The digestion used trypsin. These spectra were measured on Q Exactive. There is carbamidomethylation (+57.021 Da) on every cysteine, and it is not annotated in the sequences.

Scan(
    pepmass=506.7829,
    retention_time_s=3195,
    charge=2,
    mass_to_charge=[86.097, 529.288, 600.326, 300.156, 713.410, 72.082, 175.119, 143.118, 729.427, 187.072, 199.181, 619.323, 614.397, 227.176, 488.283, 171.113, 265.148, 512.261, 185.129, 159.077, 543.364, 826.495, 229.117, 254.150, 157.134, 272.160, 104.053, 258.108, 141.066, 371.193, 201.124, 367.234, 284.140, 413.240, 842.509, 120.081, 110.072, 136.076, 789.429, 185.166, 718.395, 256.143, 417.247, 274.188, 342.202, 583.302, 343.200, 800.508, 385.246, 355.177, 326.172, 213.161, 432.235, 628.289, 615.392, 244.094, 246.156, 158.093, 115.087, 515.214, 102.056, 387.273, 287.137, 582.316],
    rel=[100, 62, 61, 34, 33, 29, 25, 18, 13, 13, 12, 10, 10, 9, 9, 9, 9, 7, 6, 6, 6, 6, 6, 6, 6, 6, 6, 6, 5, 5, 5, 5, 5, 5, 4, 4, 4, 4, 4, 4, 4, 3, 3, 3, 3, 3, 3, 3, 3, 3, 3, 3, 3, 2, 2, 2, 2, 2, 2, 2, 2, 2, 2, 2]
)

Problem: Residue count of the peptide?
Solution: Peptide length = 9 residues.

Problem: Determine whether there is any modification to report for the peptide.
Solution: No modification to report.

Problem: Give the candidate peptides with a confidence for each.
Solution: ADLLAPWAR - 0.99

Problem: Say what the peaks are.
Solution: {"86.097": "immonium L/I", "529.288": "y4", "600.326": "y5", "300.156": "b3", "713.410": "y6", "175.119": "y1", "187.072": "b2", "199.181": "int(LL-CO)", "227.176": "int(LL)", "265.148": "y4++", "512.261": "y4-NH3", "185.129": "int(LA)", "159.077": "a2", "826.495": "y7", "229.117": "int(DL)", "157.134": "int(LA-CO)", "272.160": "a3", "201.124": "int(DL-CO)", "284.140": "int(PW)", "413.240": "b4", "256.143": "int(PW-CO)", "342.202": "int(DLL)", "583.302": "y5-NH3", "385.246": "a4", "355.177": "int(APW)", "432.235": "y3", "246.156": "y2", "158.093": "y1-NH3"}

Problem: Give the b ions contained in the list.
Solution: b2, b3 and b4.

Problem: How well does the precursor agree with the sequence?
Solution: The expected m/z is 506.7824, making the error +1.1 ppm.

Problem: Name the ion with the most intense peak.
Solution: The ion immonium L/I accounts for m/z 86.097: the immonium ion of leucine or isoleucine.

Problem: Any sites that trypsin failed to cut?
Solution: No site was missed.